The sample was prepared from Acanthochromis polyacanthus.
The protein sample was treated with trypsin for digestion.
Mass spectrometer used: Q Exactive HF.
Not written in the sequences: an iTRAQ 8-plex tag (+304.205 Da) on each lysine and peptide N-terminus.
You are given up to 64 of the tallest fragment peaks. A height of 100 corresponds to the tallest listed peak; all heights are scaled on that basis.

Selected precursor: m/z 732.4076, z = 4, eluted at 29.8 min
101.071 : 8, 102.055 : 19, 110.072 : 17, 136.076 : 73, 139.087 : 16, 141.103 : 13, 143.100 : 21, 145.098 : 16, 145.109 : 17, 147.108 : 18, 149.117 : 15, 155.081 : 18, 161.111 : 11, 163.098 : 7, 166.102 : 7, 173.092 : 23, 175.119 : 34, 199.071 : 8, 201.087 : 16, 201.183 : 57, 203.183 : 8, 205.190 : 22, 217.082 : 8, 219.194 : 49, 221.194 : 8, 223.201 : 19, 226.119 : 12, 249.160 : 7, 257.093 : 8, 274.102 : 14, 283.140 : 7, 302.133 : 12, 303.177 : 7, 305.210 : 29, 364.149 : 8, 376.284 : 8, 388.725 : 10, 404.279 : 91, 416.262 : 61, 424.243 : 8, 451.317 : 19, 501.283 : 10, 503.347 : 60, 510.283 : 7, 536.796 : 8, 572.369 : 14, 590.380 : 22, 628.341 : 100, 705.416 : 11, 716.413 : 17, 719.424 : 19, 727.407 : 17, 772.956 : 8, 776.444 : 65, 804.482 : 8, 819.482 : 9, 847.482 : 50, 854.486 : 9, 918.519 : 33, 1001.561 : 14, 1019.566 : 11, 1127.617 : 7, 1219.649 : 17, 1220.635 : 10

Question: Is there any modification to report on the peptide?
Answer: Negative.

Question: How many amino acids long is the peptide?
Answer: It has 22 residues.

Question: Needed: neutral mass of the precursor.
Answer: 2925.601 Da = 4 × (m/z − 1.00728).

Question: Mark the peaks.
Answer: 101.071 (immonium Q) | 102.055 (immonium E) | 136.076 (immonium Y) | 145.098 (internal AT-CO) | 155.081 (internal AT-H2O) | 173.092 (internal AT) | 175.119 (y1) | 199.071 (internal SE-H2O) | 201.087 (internal AE) | 217.082 (internal SE) | 274.102 (internal SEG) | 302.133 (internal TAE) | 303.177 (y2) | 305.210 (whole tag) | 364.149 (internal AEY) | 376.284 (a1) | 404.279 (b1) | 416.262 (y3) | 503.347 (b2) | 572.369 (b3-H2O) | 590.380 (b3) | 628.341 (y5) | 705.416 (internal GTNK) | 716.413 (y10++) | 719.424 (b4) | 727.407 (y6) | 772.956 (y11++) | 776.444 (b5) | 819.482 (a6) | 847.482 (b6) | 854.486 (y12++) | 918.519 (b7) | 1001.561 (b8-H2O) | 1019.566 (b8) | 1219.649 (b10)

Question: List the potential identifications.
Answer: VVSEGAATAEYLGTNKVPDLQR
Match confidence: high, 99%

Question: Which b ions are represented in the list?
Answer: b1, b2, b3, b4, b5, b6, b7, b8 and b10.